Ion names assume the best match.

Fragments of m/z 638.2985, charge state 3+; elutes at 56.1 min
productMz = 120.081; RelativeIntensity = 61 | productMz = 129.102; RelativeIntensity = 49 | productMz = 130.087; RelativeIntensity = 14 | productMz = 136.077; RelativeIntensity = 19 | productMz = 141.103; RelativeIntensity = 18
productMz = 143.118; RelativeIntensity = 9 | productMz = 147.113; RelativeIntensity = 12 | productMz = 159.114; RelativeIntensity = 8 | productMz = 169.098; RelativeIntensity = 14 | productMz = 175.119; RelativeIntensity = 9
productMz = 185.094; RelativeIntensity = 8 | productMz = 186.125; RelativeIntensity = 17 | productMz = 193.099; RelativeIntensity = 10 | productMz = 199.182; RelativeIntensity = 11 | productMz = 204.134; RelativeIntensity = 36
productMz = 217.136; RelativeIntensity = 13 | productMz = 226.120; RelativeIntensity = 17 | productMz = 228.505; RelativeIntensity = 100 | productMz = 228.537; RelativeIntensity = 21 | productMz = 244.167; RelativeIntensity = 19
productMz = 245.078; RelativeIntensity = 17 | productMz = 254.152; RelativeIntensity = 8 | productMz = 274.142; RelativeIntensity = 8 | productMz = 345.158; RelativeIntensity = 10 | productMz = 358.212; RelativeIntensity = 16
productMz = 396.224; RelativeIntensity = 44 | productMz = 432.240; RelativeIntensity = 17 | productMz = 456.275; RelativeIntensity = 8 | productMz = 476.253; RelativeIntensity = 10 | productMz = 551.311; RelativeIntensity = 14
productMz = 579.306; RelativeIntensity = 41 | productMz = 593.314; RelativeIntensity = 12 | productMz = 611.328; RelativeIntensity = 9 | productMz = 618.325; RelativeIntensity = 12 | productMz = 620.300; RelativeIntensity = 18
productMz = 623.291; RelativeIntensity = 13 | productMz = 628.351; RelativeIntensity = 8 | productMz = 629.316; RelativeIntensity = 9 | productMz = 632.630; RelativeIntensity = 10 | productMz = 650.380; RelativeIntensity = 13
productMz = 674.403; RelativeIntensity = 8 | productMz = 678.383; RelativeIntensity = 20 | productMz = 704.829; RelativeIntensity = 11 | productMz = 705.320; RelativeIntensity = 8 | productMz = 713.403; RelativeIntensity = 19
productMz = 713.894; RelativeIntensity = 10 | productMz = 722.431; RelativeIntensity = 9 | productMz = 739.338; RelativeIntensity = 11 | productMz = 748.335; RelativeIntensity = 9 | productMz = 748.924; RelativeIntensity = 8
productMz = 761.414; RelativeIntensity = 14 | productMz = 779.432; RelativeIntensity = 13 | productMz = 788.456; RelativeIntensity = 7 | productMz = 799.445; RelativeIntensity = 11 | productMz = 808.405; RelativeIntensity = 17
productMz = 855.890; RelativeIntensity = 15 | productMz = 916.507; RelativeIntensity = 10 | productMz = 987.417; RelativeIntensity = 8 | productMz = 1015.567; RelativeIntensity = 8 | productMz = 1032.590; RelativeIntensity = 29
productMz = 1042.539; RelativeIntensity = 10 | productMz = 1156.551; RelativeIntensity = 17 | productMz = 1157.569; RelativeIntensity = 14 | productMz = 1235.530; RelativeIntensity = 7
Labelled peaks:
mz,ion
147.113,y1
620.300,y5
987.417,y8
1235.530,y10
432.240,b4
579.306,b5
678.383,b6
779.432,b7
1156.551,b10
704.829,b12++
748.335,b13++
129.102,y1-H2O
130.087,y1-NH3
739.338,y6-H2O
761.414,b7-H2O
551.311,a5
650.380,a6
632.630,parent-NH3+++
120.081,imm(F)
Matches:
1. RGFAFVTFDDHDSVD[Carbamidomethyl]K (moderate, 65%)
2. RGFAFVTFDDHD[Carbamidomethyl]SVDK (very low, 5%)
These differ only in where the modification sits.
Observed mass: 1911.874 Da

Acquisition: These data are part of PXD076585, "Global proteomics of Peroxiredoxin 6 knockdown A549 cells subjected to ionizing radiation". Taxon: Homo sapiens. Experimental condition: strain: A549; material: cells. The digestion used trypsin. Setup: Orbitrap Exploris 480, HCD.